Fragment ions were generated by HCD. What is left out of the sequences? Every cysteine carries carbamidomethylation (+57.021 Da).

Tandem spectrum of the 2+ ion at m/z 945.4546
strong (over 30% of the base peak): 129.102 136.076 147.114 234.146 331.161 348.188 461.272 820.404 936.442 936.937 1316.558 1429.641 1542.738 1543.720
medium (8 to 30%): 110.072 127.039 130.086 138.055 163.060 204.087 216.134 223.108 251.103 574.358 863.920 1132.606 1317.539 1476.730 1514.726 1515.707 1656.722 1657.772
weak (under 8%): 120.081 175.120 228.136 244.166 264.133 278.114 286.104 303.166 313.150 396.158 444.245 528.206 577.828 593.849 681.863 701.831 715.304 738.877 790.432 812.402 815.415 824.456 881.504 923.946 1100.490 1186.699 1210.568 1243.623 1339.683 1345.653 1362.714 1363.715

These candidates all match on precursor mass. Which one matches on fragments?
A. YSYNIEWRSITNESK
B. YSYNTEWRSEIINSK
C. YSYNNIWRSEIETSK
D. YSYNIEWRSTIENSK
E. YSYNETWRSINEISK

B, i.e. YSYNTEWRSEIINSK. Count the b and y ions that match: 10 for A, 19 for B, 10 for C, 12 for D and 13 for E.

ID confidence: confident
Matched peaks: y1-H2O 129.102, y1-NH3 130.086, imm Y 136.076, y1 147.114, y2-H2O 216.134, a2 223.108, int. IN 228.136, y2 234.146, b2 251.103, int. YN 278.114, y3-NH3 331.161, y3 348.188, b3-H2O 396.158, y4-NH3 444.245, y4 461.272, b4 528.206, y5 574.358, y11(2+) 681.863, y12(2+) 738.877, y7 790.432, y13(2+) 820.404, y14(2+) 863.920, prec-H2O(2+) 936.442, prec-NH3(2+) 936.937, b8 1100.490, y9 1132.606, b10 1316.558, y11 1362.714, y11 13C 1363.715, b11 1429.641, y12 1476.730, a12 1514.726, b12 1542.738